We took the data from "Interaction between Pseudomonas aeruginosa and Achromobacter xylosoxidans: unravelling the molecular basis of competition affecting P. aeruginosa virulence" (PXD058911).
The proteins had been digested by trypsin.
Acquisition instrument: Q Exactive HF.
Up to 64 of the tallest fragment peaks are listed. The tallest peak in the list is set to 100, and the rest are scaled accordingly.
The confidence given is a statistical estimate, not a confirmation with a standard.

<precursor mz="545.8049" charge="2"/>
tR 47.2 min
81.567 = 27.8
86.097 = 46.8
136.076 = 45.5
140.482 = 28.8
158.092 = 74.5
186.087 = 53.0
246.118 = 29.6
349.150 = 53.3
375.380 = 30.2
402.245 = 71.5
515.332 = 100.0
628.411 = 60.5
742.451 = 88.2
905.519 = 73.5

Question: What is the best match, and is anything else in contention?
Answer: NAYNLIVAGR [very strong]

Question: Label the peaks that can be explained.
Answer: 515.332 y5 | 742.451 y7 | 158.092 a2 | 905.519 y8 | 402.245 y4 | 628.411 y6 | 349.150 b3 | 186.087 b2 | 86.097 L/I immonium | 136.076 Y immonium

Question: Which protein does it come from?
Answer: Immunomodulating metalloprotease (impA, Q9I5W4, Pseudomonas aeruginosa), residues 747 to 756.

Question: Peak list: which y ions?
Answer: y4, y5, y6, y7 and y8.

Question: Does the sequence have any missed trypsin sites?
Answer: There are none.